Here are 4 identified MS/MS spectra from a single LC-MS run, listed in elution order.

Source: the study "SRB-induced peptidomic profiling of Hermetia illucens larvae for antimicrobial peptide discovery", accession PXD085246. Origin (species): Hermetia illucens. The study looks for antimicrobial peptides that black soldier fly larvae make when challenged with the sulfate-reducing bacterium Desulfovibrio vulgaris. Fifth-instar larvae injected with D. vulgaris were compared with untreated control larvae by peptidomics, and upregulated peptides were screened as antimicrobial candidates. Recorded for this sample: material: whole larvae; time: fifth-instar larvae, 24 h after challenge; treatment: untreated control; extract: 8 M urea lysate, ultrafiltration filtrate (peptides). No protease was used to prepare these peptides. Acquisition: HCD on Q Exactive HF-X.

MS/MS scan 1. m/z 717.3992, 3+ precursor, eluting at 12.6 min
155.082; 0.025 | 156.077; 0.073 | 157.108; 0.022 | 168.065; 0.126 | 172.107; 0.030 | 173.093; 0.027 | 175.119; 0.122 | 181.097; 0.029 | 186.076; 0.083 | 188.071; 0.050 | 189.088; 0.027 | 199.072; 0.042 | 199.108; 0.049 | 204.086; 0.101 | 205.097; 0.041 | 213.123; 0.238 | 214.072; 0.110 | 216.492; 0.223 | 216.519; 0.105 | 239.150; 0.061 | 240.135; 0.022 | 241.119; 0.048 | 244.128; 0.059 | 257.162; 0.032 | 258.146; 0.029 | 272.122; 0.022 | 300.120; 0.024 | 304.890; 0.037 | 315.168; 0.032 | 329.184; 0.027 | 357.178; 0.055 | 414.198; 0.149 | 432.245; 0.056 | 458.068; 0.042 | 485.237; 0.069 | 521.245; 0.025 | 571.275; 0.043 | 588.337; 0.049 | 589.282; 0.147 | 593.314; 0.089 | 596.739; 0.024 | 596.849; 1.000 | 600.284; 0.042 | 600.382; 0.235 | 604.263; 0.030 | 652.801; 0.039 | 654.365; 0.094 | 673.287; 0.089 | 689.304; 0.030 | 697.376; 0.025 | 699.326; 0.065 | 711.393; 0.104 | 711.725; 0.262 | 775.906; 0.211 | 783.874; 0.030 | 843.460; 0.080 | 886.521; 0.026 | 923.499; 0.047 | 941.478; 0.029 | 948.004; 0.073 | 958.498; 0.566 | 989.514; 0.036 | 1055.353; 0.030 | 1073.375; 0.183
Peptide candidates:
1) VRSLKGSDDIRAHDSPKIR, highly likely, 90%
Peak assignments:
155.082; 0.025 (unassigned) | 156.077; 0.073 (unassigned) | 157.108; 0.022 (y1-H2O) | 168.065; 0.126 (unassigned) | 172.107; 0.030 (b3++) | 173.093; 0.027 (unassigned) | 175.119; 0.122 (y1) | 181.097; 0.029 (unassigned) | 186.076; 0.083 (unassigned) | 188.071; 0.050 (unassigned) | 189.088; 0.027 (unassigned) | 199.072; 0.042 (unassigned) | 199.108; 0.049 (unassigned) | 204.086; 0.101 (unassigned) | 205.097; 0.041 (unassigned) | 213.123; 0.238 (unassigned) | 214.072; 0.110 (unassigned) | 216.492; 0.223 (unassigned) | 216.519; 0.105 (unassigned) | 239.150; 0.061 (b2-NH3) | 240.135; 0.022 (unassigned) | 241.119; 0.048 (unassigned) | 244.128; 0.059 (unassigned) | 257.162; 0.032 (unassigned) | 258.146; 0.029 (unassigned) | 272.122; 0.022 (unassigned) | 300.120; 0.024 (int DSP) | 304.890; 0.037 (unassigned) | 315.168; 0.032 (unassigned) | 329.184; 0.027 (unassigned) | 357.178; 0.055 (unassigned) | 414.198; 0.149 (unassigned) | 432.245; 0.056 (unassigned) | 458.068; 0.042 (unassigned) | 485.237; 0.069 (unassigned) | 521.245; 0.025 (unassigned) | 571.275; 0.043 (unassigned) | 588.337; 0.049 (y10-NH3++) | 589.282; 0.147 (unassigned) | 593.314; 0.089 (unassigned) | 596.739; 0.024 (unassigned) | 596.849; 1.000 (y10++) | 600.284; 0.042 (unassigned) | 600.382; 0.235 (y5) | 604.263; 0.030 (unassigned) | 652.801; 0.039 (unassigned) | 654.365; 0.094 (y11++) | 673.287; 0.089 (unassigned) | 689.304; 0.030 (unassigned) | 697.376; 0.025 (unassigned) | 699.326; 0.065 (unassigned) | 711.393; 0.104 (parent-H2O+++) | 711.725; 0.262 (parent-NH3+++) | 775.906; 0.211 (b14++) | 783.874; 0.030 (unassigned) | 843.460; 0.080 (b8) | 886.521; 0.026 (unassigned) | 923.499; 0.047 (y8) | 941.478; 0.029 (b9-NH3) | 948.004; 0.073 (y17++) | 958.498; 0.566 (b9) | 989.514; 0.036 (unassigned) | 1055.353; 0.030 (unassigned) | 1073.375; 0.183 (unassigned)

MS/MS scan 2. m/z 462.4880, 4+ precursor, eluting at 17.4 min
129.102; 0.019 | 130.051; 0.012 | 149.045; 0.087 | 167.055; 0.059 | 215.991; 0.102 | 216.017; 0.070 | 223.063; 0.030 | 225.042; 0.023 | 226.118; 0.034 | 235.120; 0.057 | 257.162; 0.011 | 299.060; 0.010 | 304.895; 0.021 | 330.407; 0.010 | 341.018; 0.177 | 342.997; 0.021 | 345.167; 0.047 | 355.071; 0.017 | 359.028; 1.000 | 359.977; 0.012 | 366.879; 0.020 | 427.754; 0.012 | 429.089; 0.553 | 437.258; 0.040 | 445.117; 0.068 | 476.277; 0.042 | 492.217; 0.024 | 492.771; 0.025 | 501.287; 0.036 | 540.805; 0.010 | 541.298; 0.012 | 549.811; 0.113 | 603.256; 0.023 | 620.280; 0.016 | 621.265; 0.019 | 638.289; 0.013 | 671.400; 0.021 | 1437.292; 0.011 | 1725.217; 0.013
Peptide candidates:
1) HPQEEQPQGQPIRRF, highly likely, 90%
Peak assignments:
129.102; 0.019 (unassigned) | 130.051; 0.012 (unassigned) | 149.045; 0.087 (unassigned) | 167.055; 0.059 (unassigned) | 215.991; 0.102 (unassigned) | 216.017; 0.070 (unassigned) | 223.063; 0.030 (unassigned) | 225.042; 0.023 (unassigned) | 226.118; 0.034 (unassigned) | 235.120; 0.057 (b2) | 257.162; 0.011 (unassigned) | 299.060; 0.010 (unassigned) | 304.895; 0.021 (unassigned) | 330.407; 0.010 (unassigned) | 341.018; 0.177 (unassigned) | 342.997; 0.021 (unassigned) | 345.167; 0.047 (b3-H2O) | 355.071; 0.017 (unassigned) | 359.028; 1.000 (unassigned) | 359.977; 0.012 (unassigned) | 366.879; 0.020 (y9+++) | 427.754; 0.012 (unassigned) | 429.089; 0.553 (unassigned) | 437.258; 0.040 (y7++) | 445.117; 0.068 (unassigned) | 476.277; 0.042 (unassigned) | 492.217; 0.024 (b4) | 492.771; 0.025 (y8-NH3++) | 501.287; 0.036 (y8++) | 540.805; 0.010 (unassigned) | 541.298; 0.012 (y9-NH3++) | 549.811; 0.113 (y9++) | 603.256; 0.023 (b5-H2O) | 620.280; 0.016 (b11-NH3++) | 621.265; 0.019 (b5) | 638.289; 0.013 (unassigned) | 671.400; 0.021 (y5-NH3) | 1437.292; 0.011 (unassigned) | 1725.217; 0.013 (unassigned)

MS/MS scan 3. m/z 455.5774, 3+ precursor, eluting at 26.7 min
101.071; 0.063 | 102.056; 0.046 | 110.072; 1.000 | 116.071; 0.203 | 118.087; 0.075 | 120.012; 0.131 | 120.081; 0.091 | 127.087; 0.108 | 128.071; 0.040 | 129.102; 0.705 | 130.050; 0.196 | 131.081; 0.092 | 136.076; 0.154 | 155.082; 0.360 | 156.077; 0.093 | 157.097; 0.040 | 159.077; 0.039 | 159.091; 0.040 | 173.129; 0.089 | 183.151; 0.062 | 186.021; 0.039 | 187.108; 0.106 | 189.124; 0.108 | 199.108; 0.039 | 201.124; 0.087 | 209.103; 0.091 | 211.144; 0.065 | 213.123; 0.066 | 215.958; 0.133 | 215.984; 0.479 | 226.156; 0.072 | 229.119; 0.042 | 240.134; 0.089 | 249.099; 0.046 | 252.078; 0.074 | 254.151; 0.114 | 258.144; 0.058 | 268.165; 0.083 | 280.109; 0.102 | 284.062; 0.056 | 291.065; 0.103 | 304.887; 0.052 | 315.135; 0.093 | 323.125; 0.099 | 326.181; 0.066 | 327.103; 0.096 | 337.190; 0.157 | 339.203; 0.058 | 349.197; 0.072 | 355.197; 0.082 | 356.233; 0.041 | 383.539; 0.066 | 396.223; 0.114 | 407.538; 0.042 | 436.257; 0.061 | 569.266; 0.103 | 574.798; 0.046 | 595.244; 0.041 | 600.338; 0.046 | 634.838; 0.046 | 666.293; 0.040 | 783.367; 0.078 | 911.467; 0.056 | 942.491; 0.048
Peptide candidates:
1) PGVTVKDVDQHAV, almost certain, 99%
Peak assignments:
101.071; 0.063 (immonium Q) | 102.056; 0.046 (unassigned) | 110.072; 1.000 (immonium H) | 116.071; 0.203 (unassigned) | 118.087; 0.075 (y1) | 120.012; 0.131 (unassigned) | 120.081; 0.091 (unassigned) | 127.087; 0.108 (a2) | 128.071; 0.040 (unassigned) | 129.102; 0.705 (unassigned) | 130.050; 0.196 (unassigned) | 131.081; 0.092 (unassigned) | 136.076; 0.154 (unassigned) | 155.082; 0.360 (b2) | 156.077; 0.093 (unassigned) | 157.097; 0.040 (unassigned) | 159.077; 0.039 (unassigned) | 159.091; 0.040 (unassigned) | 173.129; 0.089 (unassigned) | 183.151; 0.062 (unassigned) | 186.021; 0.039 (unassigned) | 187.108; 0.106 (unassigned) | 189.124; 0.108 (y2) | 199.108; 0.039 (unassigned) | 201.124; 0.087 (unassigned) | 209.103; 0.091 (unassigned) | 211.144; 0.065 (unassigned) | 213.123; 0.066 (unassigned) | 215.958; 0.133 (unassigned) | 215.984; 0.479 (unassigned) | 226.156; 0.072 (a3) | 229.119; 0.042 (unassigned) | 240.134; 0.089 (int GVT-H2O) | 249.099; 0.046 (unassigned) | 252.078; 0.074 (unassigned) | 254.151; 0.114 (b3) | 258.144; 0.058 (int GVT) | 268.165; 0.083 (unassigned) | 280.109; 0.102 (unassigned) | 284.062; 0.056 (unassigned) | 291.065; 0.103 (unassigned) | 304.887; 0.052 (unassigned) | 315.135; 0.093 (unassigned) | 323.125; 0.099 (unassigned) | 326.181; 0.066 (y3) | 327.103; 0.096 (unassigned) | 337.190; 0.157 (b4-H2O) | 339.203; 0.058 (unassigned) | 349.197; 0.072 (b7++) | 355.197; 0.082 (b4) | 356.233; 0.041 (unassigned) | 383.539; 0.066 (unassigned) | 396.223; 0.114 (unassigned) | 407.538; 0.042 (unassigned) | 436.257; 0.061 (b5-H2O) | 569.266; 0.103 (y5) | 574.798; 0.046 (unassigned) | 595.244; 0.041 (unassigned) | 600.338; 0.046 (unassigned) | 634.838; 0.046 (unassigned) | 666.293; 0.040 (unassigned) | 783.367; 0.078 (y7) | 911.467; 0.056 (b9) | 942.491; 0.048 (unassigned)

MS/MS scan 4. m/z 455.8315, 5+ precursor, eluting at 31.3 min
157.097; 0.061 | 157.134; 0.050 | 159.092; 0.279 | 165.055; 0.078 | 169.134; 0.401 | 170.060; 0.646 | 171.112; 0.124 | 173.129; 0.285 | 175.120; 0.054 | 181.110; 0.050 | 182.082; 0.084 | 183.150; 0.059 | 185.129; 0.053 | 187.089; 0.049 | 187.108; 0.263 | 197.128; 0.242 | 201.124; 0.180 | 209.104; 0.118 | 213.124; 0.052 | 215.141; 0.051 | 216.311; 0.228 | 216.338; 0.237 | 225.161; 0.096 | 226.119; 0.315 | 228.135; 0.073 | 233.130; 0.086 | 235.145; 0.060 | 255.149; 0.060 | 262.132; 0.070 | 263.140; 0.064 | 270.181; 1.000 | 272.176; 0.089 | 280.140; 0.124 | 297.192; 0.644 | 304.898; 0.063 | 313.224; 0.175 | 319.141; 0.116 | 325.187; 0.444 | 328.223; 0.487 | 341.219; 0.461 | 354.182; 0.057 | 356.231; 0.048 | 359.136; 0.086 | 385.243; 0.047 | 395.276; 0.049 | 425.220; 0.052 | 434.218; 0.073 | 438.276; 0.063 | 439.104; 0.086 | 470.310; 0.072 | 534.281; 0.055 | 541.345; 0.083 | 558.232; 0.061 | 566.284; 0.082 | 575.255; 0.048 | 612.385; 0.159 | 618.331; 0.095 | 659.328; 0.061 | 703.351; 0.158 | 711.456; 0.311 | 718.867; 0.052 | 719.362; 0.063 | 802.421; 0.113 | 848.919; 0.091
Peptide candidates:
1) WIAAHPYKDEYVVKQQHY, highly likely, 90%
Peak assignments:
157.097; 0.061 (unassigned) | 157.134; 0.050 (unassigned) | 159.092; 0.279 (immonium W) | 165.055; 0.078 (unassigned) | 169.134; 0.401 (unassigned) | 170.060; 0.646 (unassigned) | 171.112; 0.124 (unassigned) | 173.129; 0.285 (unassigned) | 175.120; 0.054 (unassigned) | 181.110; 0.050 (unassigned) | 182.082; 0.084 (y1) | 183.150; 0.059 (unassigned) | 185.129; 0.053 (unassigned) | 187.089; 0.049 (unassigned) | 187.108; 0.263 (unassigned) | 197.128; 0.242 (unassigned) | 201.124; 0.180 (unassigned) | 209.104; 0.118 (unassigned) | 213.124; 0.052 (unassigned) | 215.141; 0.051 (unassigned) | 216.311; 0.228 (unassigned) | 216.338; 0.237 (unassigned) | 225.161; 0.096 (unassigned) | 226.119; 0.315 (unassigned) | 228.135; 0.073 (unassigned) | 233.130; 0.086 (unassigned) | 235.145; 0.060 (unassigned) | 255.149; 0.060 (unassigned) | 262.132; 0.070 (unassigned) | 263.140; 0.064 (unassigned) | 270.181; 1.000 (unassigned) | 272.176; 0.089 (a2) | 280.140; 0.124 (unassigned) | 297.192; 0.644 (unassigned) | 304.898; 0.063 (unassigned) | 313.224; 0.175 (unassigned) | 319.141; 0.116 (y2) | 325.187; 0.444 (unassigned) | 328.223; 0.487 (unassigned) | 341.219; 0.461 (unassigned) | 354.182; 0.057 (unassigned) | 356.231; 0.048 (unassigned) | 359.136; 0.086 (unassigned) | 385.243; 0.047 (unassigned) | 395.276; 0.049 (unassigned) | 425.220; 0.052 (unassigned) | 434.218; 0.073 (unassigned) | 438.276; 0.063 (unassigned) | 439.104; 0.086 (unassigned) | 470.310; 0.072 (unassigned) | 534.281; 0.055 (unassigned) | 541.345; 0.083 (unassigned) | 558.232; 0.061 (y4-NH3) | 566.284; 0.082 (y13+++) | 575.255; 0.048 (y4) | 612.385; 0.159 (unassigned) | 618.331; 0.095 (unassigned) | 659.328; 0.061 (y16+++) | 703.351; 0.158 (y5) | 711.456; 0.311 (unassigned) | 718.867; 0.052 (y11++) | 719.362; 0.063 (y11++ isotope) | 802.421; 0.113 (y6) | 848.919; 0.091 (y13++)